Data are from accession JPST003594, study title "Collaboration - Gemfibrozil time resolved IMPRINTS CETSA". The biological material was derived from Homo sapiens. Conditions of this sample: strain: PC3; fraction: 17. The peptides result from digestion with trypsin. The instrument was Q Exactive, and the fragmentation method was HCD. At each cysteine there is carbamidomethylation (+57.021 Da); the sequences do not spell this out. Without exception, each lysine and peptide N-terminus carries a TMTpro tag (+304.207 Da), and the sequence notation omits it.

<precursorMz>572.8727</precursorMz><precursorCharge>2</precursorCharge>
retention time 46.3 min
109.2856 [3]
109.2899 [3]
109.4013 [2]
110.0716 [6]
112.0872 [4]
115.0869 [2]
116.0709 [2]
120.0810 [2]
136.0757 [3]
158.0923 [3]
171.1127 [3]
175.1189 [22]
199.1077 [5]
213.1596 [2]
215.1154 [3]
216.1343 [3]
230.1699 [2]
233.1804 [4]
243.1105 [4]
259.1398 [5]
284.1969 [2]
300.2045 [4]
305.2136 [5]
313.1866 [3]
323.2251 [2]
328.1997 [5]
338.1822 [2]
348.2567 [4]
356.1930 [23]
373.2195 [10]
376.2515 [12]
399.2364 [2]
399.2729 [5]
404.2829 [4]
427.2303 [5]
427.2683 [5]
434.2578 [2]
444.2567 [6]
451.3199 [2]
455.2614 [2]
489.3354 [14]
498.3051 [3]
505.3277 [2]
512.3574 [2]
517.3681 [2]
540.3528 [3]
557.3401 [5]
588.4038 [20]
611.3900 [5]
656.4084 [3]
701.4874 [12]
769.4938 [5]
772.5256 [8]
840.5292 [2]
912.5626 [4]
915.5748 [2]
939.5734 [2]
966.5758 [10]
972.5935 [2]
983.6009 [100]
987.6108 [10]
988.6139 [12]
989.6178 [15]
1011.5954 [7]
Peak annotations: {"112.0872": "immonium R-NH3", "158.0923": "y1-NH3", "175.1189": "y1", "259.1398": "y2-NH3", "284.1969": "internal VLA", "305.2136": "intact tag", "348.2567": "a1", "356.1930": "y3-NH3", "373.2195": "y3", "376.2515": "b1", "427.2303": "y4-NH3", "444.2567": "y4", "489.3354": "b2", "557.3401": "y5", "588.4038": "b3", "656.4084": "y6", "701.4874": "b4", "769.4938": "y7", "772.5256": "b5"}
Assignment: ALVLAPTR
Posterior probability: 99%
Modified residues: only the fixed ones
Calculated monoisotopic mass: 1143.7300 Da
Precursor mass error: +0.7 ppm
Share of listed intensity explained: 38%
Measured neutral mass: 1143.731 Da